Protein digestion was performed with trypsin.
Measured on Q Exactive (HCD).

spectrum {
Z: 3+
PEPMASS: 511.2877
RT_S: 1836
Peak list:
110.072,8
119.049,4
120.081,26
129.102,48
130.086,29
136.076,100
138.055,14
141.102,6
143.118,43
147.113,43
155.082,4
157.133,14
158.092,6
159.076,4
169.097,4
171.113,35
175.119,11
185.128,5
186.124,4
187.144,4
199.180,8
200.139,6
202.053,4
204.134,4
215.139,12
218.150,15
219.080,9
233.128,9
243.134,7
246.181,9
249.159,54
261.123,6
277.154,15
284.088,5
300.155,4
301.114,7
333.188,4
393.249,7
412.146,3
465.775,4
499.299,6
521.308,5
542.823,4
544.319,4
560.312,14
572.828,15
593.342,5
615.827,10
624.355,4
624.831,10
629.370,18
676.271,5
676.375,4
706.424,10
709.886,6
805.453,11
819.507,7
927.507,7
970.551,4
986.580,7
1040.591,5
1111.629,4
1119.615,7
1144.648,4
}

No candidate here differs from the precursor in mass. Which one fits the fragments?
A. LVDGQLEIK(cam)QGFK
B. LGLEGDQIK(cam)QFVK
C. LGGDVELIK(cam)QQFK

B, peptide LGLEGDQIK(cam)QFVK.

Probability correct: 90%
Fragment annotation:
147.113	y1
246.181	y2
393.249	y3
521.308	y4
706.424	y5
819.507	y6
1119.615	y9
560.312	y9(2+)
624.831	y10(2+)
709.886	y12(2+)
171.113	b2
129.102	y1-18
130.086	y1-17
465.775	y7-17(2+)
615.827	y10-18(2+)
143.118	a2
300.155	int(GLE)
301.114	int(GDQ)
120.081	imm. F